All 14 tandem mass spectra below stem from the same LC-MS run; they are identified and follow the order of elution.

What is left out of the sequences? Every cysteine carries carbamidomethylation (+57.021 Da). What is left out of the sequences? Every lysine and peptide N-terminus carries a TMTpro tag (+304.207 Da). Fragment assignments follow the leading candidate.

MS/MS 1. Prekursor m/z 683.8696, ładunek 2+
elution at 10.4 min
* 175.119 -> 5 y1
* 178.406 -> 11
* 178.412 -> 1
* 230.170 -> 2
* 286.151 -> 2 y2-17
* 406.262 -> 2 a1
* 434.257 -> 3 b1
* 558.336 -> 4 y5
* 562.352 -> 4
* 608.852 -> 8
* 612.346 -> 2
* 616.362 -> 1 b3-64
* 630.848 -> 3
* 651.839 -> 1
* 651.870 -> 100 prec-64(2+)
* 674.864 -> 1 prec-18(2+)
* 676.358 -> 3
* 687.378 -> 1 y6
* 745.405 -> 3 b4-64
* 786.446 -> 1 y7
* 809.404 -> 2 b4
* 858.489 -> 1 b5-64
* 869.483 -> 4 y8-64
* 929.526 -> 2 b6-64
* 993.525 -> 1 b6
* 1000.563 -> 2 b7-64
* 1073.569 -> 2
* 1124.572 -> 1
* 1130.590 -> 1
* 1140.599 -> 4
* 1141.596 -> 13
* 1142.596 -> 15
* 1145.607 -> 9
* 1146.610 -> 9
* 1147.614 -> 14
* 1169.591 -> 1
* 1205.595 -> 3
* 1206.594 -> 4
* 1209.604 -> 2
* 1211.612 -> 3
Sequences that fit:
#1 EM[+15.9949]VELAAQR [high, 90%]
Share of listed intensity explained: 54% | Cleavages seen: 6 of 8 | Precursor neutral mass: 1365.725 Da

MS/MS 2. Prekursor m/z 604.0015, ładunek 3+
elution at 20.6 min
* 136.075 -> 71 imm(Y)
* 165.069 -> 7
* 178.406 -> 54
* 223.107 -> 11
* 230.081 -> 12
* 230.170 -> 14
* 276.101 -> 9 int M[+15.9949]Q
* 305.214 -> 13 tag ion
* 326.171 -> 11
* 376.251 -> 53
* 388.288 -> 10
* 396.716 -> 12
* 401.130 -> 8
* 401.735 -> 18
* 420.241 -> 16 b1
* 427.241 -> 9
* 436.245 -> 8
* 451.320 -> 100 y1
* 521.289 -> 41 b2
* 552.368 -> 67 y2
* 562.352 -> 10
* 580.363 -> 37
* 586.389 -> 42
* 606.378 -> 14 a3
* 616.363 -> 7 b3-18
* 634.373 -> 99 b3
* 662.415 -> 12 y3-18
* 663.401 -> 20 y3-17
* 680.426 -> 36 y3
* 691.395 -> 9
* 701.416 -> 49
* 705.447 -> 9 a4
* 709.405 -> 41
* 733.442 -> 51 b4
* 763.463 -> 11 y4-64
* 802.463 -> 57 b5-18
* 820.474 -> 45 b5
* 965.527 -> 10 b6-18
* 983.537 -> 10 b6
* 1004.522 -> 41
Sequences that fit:
#1 DTLVSYM[+15.9949]QTK [very high, 99%]
Share of listed intensity explained: 61% | Cleavages seen: 9 of 9 | Precursor neutral mass: 1808.983 Da
Likely co-fragmented peptide: APIDTSDVEEK (3+), giving y2 580.363, b3 586.389, b4 701.416, y3 709.405, b7 1004.522

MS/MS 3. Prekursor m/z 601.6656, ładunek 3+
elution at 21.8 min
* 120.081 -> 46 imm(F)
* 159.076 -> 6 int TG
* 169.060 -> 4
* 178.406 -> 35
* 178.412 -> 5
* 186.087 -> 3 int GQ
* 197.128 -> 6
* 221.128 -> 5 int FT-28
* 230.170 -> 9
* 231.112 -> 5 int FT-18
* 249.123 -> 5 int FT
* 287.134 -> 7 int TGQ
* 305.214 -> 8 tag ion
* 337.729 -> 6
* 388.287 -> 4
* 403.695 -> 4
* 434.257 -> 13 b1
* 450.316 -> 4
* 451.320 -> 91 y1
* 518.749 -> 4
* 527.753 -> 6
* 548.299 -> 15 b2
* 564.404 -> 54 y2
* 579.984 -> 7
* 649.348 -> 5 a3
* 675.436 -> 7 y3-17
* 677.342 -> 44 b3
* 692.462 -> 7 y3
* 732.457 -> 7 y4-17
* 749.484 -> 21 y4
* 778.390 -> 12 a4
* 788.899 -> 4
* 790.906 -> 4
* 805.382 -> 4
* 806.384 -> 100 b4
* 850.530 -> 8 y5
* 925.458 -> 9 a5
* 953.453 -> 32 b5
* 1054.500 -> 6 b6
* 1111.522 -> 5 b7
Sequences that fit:
#1 ENEEFTGQLK [very high, 99%]
Share of listed intensity explained: 83% | Cleavages seen: 9 of 9 | Precursor neutral mass: 1801.975 Da

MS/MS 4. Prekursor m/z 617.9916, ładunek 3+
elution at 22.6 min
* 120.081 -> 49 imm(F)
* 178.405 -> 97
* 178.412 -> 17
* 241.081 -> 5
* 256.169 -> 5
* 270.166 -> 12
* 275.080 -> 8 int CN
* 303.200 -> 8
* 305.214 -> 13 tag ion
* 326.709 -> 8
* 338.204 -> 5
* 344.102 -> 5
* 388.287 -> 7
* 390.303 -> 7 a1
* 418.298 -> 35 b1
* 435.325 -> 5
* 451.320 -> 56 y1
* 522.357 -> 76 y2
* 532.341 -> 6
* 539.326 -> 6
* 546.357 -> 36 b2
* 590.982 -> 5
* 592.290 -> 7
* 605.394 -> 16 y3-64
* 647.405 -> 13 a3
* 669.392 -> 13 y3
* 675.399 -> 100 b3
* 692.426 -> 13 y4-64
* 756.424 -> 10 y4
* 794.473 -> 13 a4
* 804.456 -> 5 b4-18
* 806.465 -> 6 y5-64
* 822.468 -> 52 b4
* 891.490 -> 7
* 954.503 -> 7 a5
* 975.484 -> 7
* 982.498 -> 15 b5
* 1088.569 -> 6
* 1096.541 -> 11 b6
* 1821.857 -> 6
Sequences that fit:
#1 LQEFCNSM[+15.9949]AK [very high, 99%]
Share of listed intensity explained: 71% | Cleavages seen: 9 of 9 | Precursor neutral mass: 1850.953 Da

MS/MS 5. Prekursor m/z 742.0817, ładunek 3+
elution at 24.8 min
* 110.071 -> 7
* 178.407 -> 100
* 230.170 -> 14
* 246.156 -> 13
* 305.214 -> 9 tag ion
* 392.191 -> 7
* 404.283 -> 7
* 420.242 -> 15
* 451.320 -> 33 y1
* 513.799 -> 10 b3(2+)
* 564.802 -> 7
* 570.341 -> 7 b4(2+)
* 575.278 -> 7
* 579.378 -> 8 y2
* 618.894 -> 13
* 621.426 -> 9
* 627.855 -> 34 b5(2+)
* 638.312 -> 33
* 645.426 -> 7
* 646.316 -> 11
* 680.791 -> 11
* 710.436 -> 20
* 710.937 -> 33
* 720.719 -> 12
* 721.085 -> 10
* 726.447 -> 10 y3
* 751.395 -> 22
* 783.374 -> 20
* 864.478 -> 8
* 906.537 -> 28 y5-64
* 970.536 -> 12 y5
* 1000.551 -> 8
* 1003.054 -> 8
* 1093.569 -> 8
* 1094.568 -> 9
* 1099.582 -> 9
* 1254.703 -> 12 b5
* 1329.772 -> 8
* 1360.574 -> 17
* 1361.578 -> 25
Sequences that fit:
#1 KCEIDPM[+15.9949]FQK [very high, 99%]
Share of listed intensity explained: 26% | Cleavages seen: 6 of 9 | Precursor neutral mass: 2223.223 Da

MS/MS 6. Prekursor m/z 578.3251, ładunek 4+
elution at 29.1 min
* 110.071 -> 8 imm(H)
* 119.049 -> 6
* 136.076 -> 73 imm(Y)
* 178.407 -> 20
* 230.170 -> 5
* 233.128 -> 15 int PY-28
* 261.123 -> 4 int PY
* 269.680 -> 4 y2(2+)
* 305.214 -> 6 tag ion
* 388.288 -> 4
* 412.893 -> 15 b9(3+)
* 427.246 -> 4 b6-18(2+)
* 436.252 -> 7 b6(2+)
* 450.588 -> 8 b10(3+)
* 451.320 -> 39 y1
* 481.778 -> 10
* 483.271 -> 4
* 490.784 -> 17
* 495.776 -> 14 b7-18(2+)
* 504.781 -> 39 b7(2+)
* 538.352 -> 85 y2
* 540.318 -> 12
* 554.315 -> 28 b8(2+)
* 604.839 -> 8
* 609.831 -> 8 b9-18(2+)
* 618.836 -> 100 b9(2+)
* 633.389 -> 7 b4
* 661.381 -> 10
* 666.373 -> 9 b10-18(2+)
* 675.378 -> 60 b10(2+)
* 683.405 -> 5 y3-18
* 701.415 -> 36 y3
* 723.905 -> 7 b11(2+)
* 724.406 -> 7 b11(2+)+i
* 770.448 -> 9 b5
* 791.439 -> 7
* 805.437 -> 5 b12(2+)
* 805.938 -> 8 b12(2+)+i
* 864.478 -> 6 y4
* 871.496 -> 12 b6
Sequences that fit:
#1 GLSAHTHVELPYYSK [very high, 99%]
Share of listed intensity explained: 86% | Cleavages seen: 11 of 14 | Precursor neutral mass: 2309.271 Da

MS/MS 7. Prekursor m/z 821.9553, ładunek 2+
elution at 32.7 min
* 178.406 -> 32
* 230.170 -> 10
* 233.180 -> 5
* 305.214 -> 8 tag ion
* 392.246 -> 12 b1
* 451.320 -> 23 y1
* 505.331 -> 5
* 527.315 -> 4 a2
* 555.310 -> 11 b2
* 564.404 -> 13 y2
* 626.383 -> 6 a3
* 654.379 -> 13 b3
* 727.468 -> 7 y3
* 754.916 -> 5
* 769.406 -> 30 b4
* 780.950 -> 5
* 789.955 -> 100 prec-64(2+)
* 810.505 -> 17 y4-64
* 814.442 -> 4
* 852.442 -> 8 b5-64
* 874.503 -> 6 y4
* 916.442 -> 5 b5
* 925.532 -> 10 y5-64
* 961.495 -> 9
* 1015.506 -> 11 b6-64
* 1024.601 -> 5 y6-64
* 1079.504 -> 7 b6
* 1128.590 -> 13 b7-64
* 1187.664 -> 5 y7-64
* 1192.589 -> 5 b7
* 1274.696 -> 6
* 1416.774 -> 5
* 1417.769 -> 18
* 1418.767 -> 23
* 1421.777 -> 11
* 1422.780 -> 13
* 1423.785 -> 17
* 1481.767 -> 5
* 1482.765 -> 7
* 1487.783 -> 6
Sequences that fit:
#1 SYVDM[+15.9949]YLK [very high, 99%]
Share of listed intensity explained: 63% | Cleavages seen: 7 of 7 | Precursor neutral mass: 1641.896 Da

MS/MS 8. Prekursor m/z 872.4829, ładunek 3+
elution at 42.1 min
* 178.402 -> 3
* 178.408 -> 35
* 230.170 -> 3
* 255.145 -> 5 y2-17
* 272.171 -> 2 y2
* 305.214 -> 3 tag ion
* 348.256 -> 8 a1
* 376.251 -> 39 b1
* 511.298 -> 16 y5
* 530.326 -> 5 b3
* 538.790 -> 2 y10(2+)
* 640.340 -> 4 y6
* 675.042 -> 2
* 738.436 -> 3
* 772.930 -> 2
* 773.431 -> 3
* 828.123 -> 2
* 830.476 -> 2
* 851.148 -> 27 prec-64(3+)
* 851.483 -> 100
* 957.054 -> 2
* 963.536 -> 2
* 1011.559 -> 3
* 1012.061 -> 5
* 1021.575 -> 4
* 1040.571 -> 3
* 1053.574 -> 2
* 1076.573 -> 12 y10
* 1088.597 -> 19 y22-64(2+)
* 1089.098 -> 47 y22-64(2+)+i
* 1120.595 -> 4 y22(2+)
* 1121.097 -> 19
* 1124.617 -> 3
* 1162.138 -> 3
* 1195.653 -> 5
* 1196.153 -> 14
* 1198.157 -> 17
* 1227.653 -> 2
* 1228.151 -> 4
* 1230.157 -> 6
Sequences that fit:
#1 APGPPLGSM[+15.9949]AALRPPLEEPAAPR [high, 90%]
Share of listed intensity explained: 44% | Cleavages seen: 6 of 22 | Precursor neutral mass: 2614.427 Da

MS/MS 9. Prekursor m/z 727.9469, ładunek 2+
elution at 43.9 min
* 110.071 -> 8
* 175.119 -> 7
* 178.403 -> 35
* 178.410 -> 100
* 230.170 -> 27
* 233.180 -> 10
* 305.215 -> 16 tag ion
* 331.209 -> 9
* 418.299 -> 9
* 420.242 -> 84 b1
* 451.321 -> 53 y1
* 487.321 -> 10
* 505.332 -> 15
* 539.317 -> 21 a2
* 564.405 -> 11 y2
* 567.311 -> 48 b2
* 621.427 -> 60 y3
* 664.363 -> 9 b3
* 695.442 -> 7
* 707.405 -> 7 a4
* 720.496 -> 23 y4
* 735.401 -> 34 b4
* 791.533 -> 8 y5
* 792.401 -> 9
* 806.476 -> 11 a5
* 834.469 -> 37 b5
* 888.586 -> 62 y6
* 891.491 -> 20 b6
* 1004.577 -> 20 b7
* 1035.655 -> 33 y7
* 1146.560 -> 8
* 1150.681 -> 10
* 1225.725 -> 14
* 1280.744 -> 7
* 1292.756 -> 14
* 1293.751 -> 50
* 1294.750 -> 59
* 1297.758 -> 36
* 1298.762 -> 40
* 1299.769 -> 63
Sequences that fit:
#1 DFPAVGLK [very high, 99%]
Share of listed intensity explained: 50% | Cleavages seen: 7 of 7 | Precursor neutral mass: 1453.879 Da

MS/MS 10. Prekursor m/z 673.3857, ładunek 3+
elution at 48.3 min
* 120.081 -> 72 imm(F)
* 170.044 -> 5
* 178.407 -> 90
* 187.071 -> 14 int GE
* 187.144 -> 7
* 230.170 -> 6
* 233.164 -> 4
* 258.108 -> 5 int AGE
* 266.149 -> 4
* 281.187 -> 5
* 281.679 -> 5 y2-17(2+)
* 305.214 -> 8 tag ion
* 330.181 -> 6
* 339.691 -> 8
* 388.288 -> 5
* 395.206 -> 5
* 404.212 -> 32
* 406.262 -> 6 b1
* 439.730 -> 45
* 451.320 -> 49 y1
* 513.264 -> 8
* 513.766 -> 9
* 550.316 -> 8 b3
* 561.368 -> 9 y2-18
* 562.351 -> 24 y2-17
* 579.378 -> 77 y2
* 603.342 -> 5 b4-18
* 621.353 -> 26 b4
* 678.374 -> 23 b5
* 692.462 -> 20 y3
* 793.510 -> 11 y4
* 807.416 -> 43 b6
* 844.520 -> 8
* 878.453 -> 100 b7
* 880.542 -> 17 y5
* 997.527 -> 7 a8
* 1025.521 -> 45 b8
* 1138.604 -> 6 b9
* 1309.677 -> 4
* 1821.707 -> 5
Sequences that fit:
#1 TGSAGEAFLSTIQK [very high, 99%]
Share of listed intensity explained: 69% | Cleavages seen: 12 of 13 | Precursor neutral mass: 2017.135 Da

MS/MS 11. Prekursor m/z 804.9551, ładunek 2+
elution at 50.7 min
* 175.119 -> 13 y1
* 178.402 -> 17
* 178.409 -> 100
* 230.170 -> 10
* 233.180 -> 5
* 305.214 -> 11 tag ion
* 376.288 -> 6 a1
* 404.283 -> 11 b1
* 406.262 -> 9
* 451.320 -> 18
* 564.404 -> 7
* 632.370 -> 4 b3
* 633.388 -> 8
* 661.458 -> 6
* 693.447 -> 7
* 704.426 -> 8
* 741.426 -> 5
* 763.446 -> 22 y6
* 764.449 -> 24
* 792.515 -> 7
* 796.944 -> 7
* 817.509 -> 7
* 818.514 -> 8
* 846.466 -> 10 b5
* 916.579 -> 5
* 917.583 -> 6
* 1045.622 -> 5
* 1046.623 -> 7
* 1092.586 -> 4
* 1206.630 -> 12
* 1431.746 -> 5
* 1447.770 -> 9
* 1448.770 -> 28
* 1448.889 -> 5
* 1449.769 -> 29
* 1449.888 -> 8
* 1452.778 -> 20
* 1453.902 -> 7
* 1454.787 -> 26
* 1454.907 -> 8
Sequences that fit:
#1 VNNVDFTNIIR [high, 90%]
Share of listed intensity explained: 15% | Cleavages seen: 4 of 10 | Precursor neutral mass: 1607.896 Da

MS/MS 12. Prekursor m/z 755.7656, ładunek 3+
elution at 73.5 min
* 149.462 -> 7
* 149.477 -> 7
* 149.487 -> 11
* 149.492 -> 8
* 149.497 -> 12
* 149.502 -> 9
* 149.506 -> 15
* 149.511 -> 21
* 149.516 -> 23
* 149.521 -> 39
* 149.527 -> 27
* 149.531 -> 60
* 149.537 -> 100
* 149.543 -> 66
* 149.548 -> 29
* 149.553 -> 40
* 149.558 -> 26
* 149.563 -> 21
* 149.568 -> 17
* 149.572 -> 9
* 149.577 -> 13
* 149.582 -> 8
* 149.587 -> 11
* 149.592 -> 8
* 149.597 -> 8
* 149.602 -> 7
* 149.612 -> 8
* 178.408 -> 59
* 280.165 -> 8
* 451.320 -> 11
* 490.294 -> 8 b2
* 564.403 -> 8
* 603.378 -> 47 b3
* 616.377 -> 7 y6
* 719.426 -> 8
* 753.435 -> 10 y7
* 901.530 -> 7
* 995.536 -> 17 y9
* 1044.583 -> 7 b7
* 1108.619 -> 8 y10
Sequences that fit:
#1 QGIPLCALINQHLSGLAR [high, 90%]
Share of listed intensity explained: 13% | Cleavages seen: 7 of 17 | Precursor neutral mass: 2264.275 Da

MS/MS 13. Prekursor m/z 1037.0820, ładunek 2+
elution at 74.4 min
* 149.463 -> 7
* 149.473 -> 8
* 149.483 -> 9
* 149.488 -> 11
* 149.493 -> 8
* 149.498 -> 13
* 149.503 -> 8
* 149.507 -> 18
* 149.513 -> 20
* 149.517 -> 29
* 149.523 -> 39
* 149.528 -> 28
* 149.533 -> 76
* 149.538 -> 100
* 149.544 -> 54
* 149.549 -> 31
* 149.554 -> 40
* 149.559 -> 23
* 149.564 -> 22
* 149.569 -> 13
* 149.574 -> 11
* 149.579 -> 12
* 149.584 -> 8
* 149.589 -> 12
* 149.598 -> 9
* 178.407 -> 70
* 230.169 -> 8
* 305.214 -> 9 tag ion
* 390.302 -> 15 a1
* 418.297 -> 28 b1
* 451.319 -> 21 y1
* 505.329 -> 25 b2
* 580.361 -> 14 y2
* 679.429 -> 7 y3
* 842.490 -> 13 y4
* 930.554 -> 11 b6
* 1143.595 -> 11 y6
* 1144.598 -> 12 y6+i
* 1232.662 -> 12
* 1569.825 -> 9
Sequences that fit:
#1 ISPQTVWDYVEK [very high, 99%]
Share of listed intensity explained: 19% | Cleavages seen: 7 of 11 | Precursor neutral mass: 2072.149 Da

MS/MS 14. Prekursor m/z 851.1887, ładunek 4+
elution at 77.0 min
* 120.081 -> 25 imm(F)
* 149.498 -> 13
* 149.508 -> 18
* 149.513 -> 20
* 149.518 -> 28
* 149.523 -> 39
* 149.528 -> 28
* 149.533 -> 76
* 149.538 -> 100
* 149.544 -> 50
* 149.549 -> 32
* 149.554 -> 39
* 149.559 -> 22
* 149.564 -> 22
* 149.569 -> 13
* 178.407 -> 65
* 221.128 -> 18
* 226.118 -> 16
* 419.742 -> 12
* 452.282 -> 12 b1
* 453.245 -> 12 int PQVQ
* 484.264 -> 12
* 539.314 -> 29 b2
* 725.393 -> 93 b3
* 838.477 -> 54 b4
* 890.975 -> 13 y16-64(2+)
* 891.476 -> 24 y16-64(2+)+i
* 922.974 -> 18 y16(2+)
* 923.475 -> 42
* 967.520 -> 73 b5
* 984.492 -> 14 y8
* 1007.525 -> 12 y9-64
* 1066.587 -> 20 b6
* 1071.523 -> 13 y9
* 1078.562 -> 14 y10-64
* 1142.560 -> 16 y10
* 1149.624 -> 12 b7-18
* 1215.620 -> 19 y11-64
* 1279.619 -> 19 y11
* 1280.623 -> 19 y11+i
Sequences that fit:
#1 FSWIEVTFENPQVQIHASPEHVVM[+15.9949]TR [high, 90%]
Share of listed intensity explained: 44% | Cleavages seen: 11 of 25 | Precursor neutral mass: 3400.726 Da

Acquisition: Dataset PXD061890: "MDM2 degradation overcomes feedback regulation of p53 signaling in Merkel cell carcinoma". The sample originates from Homo sapiens. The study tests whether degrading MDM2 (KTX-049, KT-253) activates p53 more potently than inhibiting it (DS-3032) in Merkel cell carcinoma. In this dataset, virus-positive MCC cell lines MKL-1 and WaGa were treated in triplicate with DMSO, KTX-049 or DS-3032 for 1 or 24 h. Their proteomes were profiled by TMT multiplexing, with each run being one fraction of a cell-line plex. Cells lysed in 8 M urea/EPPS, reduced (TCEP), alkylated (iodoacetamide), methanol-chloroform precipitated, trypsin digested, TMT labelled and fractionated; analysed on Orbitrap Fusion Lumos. The digest was prepared with trypsin. Acquired on Orbitrap Fusion Lumos with HCD.